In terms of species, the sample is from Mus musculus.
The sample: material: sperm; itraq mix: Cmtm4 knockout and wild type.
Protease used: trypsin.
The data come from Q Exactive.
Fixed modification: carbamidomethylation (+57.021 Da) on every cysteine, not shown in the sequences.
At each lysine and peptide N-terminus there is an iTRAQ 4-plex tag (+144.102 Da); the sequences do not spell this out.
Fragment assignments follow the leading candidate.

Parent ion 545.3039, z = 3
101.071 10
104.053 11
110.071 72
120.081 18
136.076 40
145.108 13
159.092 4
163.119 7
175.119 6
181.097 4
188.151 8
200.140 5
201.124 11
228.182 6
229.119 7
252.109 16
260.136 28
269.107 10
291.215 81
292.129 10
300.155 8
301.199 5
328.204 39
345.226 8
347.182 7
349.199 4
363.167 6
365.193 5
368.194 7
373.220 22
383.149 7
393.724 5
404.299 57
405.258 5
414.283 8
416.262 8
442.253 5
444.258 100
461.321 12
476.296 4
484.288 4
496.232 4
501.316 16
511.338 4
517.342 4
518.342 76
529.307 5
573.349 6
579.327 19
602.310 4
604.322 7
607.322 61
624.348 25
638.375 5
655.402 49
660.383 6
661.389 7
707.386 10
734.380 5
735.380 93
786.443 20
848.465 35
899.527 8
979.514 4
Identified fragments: 444.26 = b3+, 735.38 = b5+, 291.22 = y1+, 518.34 = y3+, 110.07 = imm H, 607.32 = b4+, 404.30 = y2+, 655.40 = y4+, 136.08 = imm Y, 328.20 = y4++, 848.47 = b6+, 260.14 = b1+, 373.22 = b2+, 786.44 = y5+, 579.33 = a4+, 252.11 = internal HN, 501.32 = y3-NH3+, 145.11 = cleaved tag, 104.05 = imm M, 269.11 = internal MH, 707.39 = a5+, 101.07 = imm Q, 292.13 = internal YQ, 899.53 = y6+, 345.23 = a2+, 416.26 = a3+, 383.15 = internal MHN, 363.17 = internal AYQ, 638.38 = y4-NH3+, 365.19 = internal HNI, 393.72 = y5++, 979.51 = b7+, 496.23 = internal LMHN
Ranking:
* DIAYQLMHNIK - 0.99
Modified residues: only the fixed ones
Chemical formula: C68[13C]6H120N18[15N]2O19S
Explained intensity: 81%
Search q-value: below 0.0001
Neutral mass: 1632.890 Da
Order not shown by the fragments: none